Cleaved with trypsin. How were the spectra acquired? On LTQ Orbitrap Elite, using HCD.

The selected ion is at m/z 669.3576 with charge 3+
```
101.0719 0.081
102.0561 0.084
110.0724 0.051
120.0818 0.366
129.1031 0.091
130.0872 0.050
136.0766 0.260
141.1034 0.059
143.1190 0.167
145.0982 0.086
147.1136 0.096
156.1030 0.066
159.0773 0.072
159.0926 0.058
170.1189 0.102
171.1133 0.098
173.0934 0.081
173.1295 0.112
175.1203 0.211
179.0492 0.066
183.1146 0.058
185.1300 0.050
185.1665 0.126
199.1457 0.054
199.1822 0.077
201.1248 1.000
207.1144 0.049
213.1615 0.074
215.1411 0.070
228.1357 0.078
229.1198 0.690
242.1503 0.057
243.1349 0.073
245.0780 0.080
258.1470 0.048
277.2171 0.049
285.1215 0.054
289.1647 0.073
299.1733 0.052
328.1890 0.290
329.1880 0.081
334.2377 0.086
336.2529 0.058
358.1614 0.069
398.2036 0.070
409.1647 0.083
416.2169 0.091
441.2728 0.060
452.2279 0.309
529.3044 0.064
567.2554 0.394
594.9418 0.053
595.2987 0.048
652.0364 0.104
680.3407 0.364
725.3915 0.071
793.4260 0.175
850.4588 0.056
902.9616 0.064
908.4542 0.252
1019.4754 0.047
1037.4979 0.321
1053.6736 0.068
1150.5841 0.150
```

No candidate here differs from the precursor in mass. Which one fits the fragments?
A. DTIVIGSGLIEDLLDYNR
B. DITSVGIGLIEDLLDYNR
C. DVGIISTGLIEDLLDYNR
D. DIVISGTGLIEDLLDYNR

It is D, DIVISGTGLIEDLLDYNR. b and y ions matched in the spectrum: 9 for A, 10 for B, 9 for C and 12 for D.

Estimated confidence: almost certain
Fragment assignments:
102.0561  immonium E
136.0766  immonium Y
143.1190  int(GL-CO)
159.0773  int(GT)
171.1133  int(GL)
175.1203  y1
185.1665  int(IV-CO)
201.1248  a2
213.1615  int(IV)
215.1411  int(IE-CO)
229.1198  b2
243.1349  int(IE)
245.0780  int(ED)
258.1470  int(ISG)
289.1647  y2
328.1890  b3
358.1614  int(IED)
441.2728  b4
452.2279  y3
567.2554  y4
680.3407  y5
725.3915  b8-H2O
793.4260  y6
908.4542  y7
1037.4979  y8
1150.5841  y9